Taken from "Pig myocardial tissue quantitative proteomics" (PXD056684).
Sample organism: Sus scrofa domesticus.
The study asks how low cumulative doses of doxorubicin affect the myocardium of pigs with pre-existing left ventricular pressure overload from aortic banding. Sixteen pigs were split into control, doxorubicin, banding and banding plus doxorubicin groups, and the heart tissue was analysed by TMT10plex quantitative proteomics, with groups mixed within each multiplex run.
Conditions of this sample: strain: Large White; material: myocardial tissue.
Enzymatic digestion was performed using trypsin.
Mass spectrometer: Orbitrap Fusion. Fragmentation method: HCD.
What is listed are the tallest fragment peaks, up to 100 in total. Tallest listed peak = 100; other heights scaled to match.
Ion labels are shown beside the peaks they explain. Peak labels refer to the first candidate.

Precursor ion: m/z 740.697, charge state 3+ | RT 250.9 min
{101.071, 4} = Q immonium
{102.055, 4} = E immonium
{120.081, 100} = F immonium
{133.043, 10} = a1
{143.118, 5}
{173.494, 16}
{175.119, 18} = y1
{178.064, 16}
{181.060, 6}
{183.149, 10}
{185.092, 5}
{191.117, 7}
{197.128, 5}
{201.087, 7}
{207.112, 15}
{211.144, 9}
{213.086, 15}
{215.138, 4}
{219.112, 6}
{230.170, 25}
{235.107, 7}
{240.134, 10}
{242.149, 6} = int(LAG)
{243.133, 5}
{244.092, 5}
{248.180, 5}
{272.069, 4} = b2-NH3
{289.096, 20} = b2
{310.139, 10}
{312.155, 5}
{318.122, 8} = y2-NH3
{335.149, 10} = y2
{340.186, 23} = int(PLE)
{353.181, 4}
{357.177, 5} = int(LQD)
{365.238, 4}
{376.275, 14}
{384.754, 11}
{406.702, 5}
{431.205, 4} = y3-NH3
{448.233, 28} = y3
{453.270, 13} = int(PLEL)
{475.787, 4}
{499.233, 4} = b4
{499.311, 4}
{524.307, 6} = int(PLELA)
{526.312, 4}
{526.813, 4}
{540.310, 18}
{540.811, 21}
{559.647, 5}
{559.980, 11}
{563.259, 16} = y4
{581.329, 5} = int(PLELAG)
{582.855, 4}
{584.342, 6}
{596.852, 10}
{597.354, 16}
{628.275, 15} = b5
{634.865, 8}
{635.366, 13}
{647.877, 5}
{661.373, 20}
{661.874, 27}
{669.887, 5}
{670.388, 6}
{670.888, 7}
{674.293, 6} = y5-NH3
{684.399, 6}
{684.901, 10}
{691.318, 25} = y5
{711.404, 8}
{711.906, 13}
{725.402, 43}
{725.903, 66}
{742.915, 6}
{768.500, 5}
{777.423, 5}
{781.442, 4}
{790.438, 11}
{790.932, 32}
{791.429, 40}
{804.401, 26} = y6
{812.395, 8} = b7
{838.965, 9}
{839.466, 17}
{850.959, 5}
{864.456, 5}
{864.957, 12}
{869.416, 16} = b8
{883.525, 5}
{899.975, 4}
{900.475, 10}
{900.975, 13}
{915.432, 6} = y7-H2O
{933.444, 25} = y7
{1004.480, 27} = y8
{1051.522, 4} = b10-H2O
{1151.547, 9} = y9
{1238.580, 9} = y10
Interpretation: C(cam)QPLELAGLSFAELQDLC(cam)R (0.99)
Elemental formula: C95H154N26O31S2 | Share of listed intensity explained: 38% | Order taken from the database: C1-Q2, P3-L4, L6-A7